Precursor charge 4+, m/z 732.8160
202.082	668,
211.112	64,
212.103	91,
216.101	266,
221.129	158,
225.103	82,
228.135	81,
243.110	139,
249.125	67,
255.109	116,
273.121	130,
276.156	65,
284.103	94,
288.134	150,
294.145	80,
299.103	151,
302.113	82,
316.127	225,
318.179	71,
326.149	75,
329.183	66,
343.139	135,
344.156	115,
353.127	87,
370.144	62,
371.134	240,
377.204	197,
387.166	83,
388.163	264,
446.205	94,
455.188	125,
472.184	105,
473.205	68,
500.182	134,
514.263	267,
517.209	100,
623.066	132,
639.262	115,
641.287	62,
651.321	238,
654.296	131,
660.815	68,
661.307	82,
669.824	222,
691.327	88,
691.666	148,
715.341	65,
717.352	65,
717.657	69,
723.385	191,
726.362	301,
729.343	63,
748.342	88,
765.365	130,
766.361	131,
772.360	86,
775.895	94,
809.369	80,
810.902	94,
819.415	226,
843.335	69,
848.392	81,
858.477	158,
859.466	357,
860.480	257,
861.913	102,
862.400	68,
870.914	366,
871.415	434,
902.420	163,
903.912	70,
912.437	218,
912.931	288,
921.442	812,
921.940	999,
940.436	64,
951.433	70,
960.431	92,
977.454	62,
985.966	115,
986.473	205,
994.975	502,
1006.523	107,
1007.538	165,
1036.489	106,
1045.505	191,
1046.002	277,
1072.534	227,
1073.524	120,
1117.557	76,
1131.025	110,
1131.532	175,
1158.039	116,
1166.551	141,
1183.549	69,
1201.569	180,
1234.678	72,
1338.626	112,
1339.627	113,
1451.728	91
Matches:
#1 SNWEAGNT[+79.9663]FTCSVLHEGLHNHHTEK (60%)
#2 SNWEAGNTFT[+79.9663]CSVLHEGLHNHHTEK (35%)
The site of the modification is ambiguous.
Annotated peaks (top candidate): b2 = 202.08 | internal AGN = 243.11 | y4-17^2+ = 249.13 | y2 = 276.16 | internal WE-28 = 288.13 | internal WE = 316.13 | b3-17 = 371.13 | y3 = 377.20 | internal WEA = 387.17 | b3 = 388.16 | b4-17 = 500.18 | y4 = 514.26 | b4 = 517.21 | y5 = 651.32 | y11-18^2+ = 660.82 | y11-17^2+ = 661.31 | y11^2+ = 669.82 | y12-18^2+ = 717.35 | y12^2+ = 726.36 | y6-17 = 748.34 | y6 = 765.37 | y13^2+ = 775.90 | y14-17^2+ = 810.90 | y14^2+ = 819.42 | y15-18^2+ = 861.91 | y15-17^2+ = 862.40 | y15^2+ = 870.91 | y15^2+ M+1 = 871.42 | y7 = 902.42 | y16-18^2+ = 912.44 | y16-17^2+ = 912.93 | y16^2+ = 921.44 | y16^2+ M+1 = 921.94 | y17-18^2+ = 985.97 | y17-17^2+ = 986.47 | y17^2+ = 994.98 | y18-98^2+ = 1036.49 | y9 = 1072.53 | y9 M+1 = 1073.52 | y10-18 = 1183.55 | y10 = 1201.57 | y11 = 1338.63 | y11 M+1 = 1339.63 | y12 = 1451.73

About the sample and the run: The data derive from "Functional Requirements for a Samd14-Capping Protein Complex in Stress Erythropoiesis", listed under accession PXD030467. Acquisition instrument: Q Exactive.